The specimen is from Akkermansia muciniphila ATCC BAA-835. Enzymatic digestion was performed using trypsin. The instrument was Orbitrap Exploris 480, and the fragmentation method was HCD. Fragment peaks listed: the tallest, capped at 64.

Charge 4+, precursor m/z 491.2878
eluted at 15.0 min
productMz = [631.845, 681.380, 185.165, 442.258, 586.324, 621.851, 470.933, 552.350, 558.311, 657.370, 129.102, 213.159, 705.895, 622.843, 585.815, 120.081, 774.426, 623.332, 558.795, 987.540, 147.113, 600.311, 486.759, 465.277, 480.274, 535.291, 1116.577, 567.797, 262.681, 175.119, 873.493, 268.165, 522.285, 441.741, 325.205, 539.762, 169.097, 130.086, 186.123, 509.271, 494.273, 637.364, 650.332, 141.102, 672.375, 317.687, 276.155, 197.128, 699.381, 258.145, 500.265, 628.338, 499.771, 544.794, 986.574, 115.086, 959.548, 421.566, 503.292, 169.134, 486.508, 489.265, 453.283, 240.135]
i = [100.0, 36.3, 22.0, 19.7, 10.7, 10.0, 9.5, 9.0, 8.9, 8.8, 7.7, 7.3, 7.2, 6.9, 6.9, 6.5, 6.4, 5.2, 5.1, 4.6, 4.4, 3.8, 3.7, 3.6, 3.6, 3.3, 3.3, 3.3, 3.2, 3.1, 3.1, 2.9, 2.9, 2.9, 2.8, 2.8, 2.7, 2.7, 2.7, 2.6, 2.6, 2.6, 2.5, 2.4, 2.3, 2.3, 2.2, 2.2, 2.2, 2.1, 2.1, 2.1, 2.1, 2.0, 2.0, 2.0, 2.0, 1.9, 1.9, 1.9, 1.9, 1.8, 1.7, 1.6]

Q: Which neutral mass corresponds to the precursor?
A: 1961.122 Da [(m/z − 1.00728) × 4].

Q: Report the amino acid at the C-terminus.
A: Lysine, symbol K.

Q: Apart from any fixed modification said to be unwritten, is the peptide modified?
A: No reportable modification.

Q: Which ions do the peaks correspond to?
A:
147.113: y_1 +K
509.271: y_5
637.364: y_6 +K
774.426: y_7 +H
873.493: y_8 +V
986.574: y_9 +L
621.851: y_12++ +AGQ
657.370: y_13++ +A
705.895: y_14++ +P
470.933: y_14+++
552.350: b_6
325.205: b_7++ +P
130.086: y_1-NH3
268.165: b_3-NH3
129.102: a_2
240.135: internal APA
120.081: imm F

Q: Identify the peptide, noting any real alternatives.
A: VGKPVAPAAGQLVHKGSFAK
How sure: secure
Other candidates: none

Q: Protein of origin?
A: Beta-galactosidase (Amuc_1686, B2UM60), residues 623 to 642.

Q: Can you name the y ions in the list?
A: y1, y5, y6, y7, y8, y9, y12, y13 and y14.